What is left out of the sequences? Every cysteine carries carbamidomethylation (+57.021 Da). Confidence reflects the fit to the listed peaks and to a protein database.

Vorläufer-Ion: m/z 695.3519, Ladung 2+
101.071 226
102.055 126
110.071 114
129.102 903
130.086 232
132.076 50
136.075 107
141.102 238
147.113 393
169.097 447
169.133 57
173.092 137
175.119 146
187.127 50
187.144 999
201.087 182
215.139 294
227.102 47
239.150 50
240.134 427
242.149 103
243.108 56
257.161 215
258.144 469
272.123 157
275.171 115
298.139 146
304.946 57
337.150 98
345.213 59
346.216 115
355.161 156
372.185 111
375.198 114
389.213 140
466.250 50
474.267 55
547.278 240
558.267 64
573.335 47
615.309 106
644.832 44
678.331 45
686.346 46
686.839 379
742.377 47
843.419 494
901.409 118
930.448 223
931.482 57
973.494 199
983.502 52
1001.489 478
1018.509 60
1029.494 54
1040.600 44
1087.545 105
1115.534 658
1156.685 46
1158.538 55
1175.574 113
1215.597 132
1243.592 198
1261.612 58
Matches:
- TLEDRIDSANQK - near certain, 99%
Modified residues: none
Chemical formula: C56H96N18O23
Calculated monoisotopic mass: 1388.6896 Da
Precursor error: -0.2 ppm
Backbone bonds with an ion: 9 of 11
From protein: Uncharacterized protein (DPMN_094886, A0A9D4L5H9)
Neutral mass: 1388.689 Da
Marked peaks: 147.113: y1, 275.171: y2, 389.213: y3, 547.278: y5, 931.482: y8, 466.250: y8^2, 1175.574: y10, 644.832: y11^2, 215.139: b2, 615.309: b5, 843.419: b7, 930.448: b8, 1001.489: b9, 1115.534: b10, 558.267: b10^2, 1243.592: b11, 129.102: y1-H2O, 130.086: y1-NH3, 257.161: y2-H2O, 258.144: y2-NH3, 372.185: y3-NH3, 1029.494: y9-NH3, 1158.538: y10-NH3, 187.144: a2, 973.494: a9, 1215.597: a11, 686.346: precursor-H2O^2, 686.839: precursor-NH3^2, 243.108: internal-NQ, 101.071: imm Q, 102.055: imm E

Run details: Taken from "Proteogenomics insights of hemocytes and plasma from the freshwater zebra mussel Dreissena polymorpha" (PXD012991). The sample was sourced from Dreissena polymorpha. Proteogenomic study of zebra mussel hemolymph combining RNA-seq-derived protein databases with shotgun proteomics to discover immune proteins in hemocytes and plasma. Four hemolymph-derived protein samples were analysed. The proteins were cleaved with trypsin. The instrument in this experiment was Q Exactive.